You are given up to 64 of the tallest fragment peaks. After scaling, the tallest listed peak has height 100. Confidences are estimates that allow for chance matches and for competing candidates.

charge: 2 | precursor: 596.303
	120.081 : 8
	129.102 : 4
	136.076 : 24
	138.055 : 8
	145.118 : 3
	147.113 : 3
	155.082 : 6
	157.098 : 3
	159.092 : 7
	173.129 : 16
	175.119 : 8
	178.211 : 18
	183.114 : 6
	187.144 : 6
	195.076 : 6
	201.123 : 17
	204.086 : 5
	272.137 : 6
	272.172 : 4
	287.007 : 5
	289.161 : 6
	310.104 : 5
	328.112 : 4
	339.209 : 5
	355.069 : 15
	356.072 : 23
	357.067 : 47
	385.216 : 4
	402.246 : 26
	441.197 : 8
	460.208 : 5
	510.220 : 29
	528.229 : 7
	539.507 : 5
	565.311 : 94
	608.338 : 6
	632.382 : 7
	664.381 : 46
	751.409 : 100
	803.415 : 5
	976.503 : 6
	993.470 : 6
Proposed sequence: (pyro)-QTDLSVYLNR
Confidence: 99%
Mods: cyclisation to pyroglutamate on the N-terminus
Monoisotopic mass: 1190.5932 Da
Matched intensity: 66%
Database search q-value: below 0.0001
Source protein: Exosome complex component RRP45 (LOC113508514, A0A7E5X2G7)
Residues: 95-104
Species: Trichoplusia ni
Observed mass: 1190.591 Da
What each peak is: 136.076: imm(Y) | 173.129: int LS-CO | 175.119: y1 | 183.114: int LS-H2O | 195.076: b2-H2O | 201.123: int LS | 272.137: y2-NH3 | 289.161: y2 | 310.104: b3-H2O | 328.112: b3 | 385.216: y3-NH3 | 402.246: y3 | 441.197: b4 | 510.220: b5-H2O | 528.229: b5 | 565.311: y4 | 664.381: y5 | 751.409: y6

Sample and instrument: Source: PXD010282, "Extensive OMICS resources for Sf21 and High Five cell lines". The study's record names Spodoptera frugiperda and Trichoplusia ni. Recorded for this sample: strain: High Five; material: cells; extract: tryptic peptides, high pH reversed-phase prefractionated; method: MaxQuant Andromeda peak list, HCD FTMS. enzyme=trypsin. Note that fragments of known charge are reported as if singly charged.